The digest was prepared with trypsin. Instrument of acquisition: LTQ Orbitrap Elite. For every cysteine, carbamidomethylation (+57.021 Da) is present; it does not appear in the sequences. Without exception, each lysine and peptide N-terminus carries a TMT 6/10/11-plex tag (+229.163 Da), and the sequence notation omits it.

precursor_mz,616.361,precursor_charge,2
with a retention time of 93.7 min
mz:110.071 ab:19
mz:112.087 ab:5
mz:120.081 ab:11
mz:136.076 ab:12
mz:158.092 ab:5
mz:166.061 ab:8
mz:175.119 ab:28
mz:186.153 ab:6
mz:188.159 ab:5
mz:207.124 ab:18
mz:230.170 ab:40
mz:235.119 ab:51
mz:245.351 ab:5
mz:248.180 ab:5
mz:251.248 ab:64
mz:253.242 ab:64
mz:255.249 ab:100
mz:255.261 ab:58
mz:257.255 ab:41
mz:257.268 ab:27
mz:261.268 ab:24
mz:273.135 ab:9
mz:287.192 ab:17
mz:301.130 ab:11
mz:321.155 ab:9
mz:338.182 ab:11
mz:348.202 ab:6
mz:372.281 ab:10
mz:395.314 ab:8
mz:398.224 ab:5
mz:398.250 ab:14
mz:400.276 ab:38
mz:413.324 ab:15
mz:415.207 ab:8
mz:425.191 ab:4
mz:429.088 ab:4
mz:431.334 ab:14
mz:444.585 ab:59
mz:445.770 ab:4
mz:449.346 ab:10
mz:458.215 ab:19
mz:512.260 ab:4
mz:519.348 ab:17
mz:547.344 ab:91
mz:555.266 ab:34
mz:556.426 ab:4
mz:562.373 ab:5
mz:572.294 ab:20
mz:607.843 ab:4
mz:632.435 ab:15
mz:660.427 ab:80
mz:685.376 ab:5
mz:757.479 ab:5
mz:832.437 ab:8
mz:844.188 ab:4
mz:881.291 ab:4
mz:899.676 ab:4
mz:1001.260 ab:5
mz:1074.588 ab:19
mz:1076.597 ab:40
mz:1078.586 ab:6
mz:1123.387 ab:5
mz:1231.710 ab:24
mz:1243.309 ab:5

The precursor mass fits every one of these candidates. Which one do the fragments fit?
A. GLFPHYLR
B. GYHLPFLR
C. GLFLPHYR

The answer is C, GLFLPHYR. Matched ions (b and y): 6 for A, 2 for B and 9 for C.

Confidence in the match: 0.99
Fragment annotation: 110.071 is Imm-H, 112.087 is Imm-R-NH3, 120.081 is Imm-F, 136.076 is Imm-Y, 158.092 is y1-NH3, 175.119 is y1, 230.170 is whole tag, 287.192 is b1, 321.155 is y2-NH3, 338.182 is y2, 348.202 is LPH internal, 372.281 is a2, 400.276 is b2, 458.215 is y3-NH3, 519.348 is a3, 547.344 is b3, 555.266 is y4-NH3, 572.294 is y4, 607.843 is prec-NH3++, 632.435 is a4, 660.427 is b4, 685.376 is y5, 757.479 is b5, 1231.710 is prec